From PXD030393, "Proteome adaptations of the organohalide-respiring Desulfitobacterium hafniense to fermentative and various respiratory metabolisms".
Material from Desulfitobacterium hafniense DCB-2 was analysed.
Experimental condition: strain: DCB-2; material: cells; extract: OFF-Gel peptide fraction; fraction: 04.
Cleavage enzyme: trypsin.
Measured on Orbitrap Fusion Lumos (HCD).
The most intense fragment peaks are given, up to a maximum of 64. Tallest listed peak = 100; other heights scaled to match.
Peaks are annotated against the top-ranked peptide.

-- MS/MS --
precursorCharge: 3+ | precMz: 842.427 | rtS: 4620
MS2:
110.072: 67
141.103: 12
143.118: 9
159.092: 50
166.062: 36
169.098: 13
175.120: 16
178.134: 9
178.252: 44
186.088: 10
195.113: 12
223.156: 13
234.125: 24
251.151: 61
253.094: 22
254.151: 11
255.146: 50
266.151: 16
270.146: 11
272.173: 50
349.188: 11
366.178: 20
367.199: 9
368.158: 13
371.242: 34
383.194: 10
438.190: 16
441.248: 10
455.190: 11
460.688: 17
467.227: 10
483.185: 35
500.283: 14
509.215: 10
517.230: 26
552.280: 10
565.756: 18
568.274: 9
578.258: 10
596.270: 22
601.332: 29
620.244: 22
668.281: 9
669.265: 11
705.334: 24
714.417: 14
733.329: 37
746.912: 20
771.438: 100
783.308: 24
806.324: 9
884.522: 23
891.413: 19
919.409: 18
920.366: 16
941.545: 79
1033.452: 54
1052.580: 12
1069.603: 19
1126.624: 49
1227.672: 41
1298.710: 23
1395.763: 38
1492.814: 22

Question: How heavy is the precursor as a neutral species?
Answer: Applying (m/z − 1.00728) × 3 yields 2524.259 Da.

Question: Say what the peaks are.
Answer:
175.120	y1 +R
272.173	y2 +P
371.242	y3 +V
500.283	y4 +E
601.332	y5 +T
714.417	y6 +L
771.438	y7 +G
884.522	y8 +I
941.545	y9 +G
1069.603	y10 +Q
1126.624	y11 +G
1227.672	y12 +T
1298.710	y13 +A
1395.763	y14 +P
1492.814	y15 +P
746.912	y15²⁺
251.151	b2 +IH
366.178	b3 +D
467.227	b4 +T
596.270	b5 +E
733.329	b6 +H
919.409	b7 +W
1033.452	b8 +N
517.230	b8²⁺
565.756	b9²⁺ +P
255.146	y2-NH3
1052.580	y10-NH3
578.258	b5-H2O
223.156	a2
568.274	a5
705.334	a6
891.413	a7
141.103	int. PA-CO
169.098	int. PA
186.088	int. GQ
195.113	int. PP
253.094	int. HD
266.151	int. PPA
270.146	int. PAT
367.199	int. PPAT
368.158	int. TEH
438.190	int. HWN
483.185	int. HDTE
552.280	int. PPATGQ
110.072	imm. H
159.092	imm. W

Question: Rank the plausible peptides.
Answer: IHDTEHWNPPATGQGIGLTEVPR, confident, 99%

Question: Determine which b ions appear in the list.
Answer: b2, b3, b4, b5, b6, b7, b8 and b9.

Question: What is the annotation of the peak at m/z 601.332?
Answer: m/z 601.332 is assigned as y5, that is, the last 5 residues (TEVPR), charge 1+.

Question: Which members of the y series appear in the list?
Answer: y1, y2, y3, y4, y5, y6, y7, y8, y9, y10, y11, y12, y13, y14 and y15.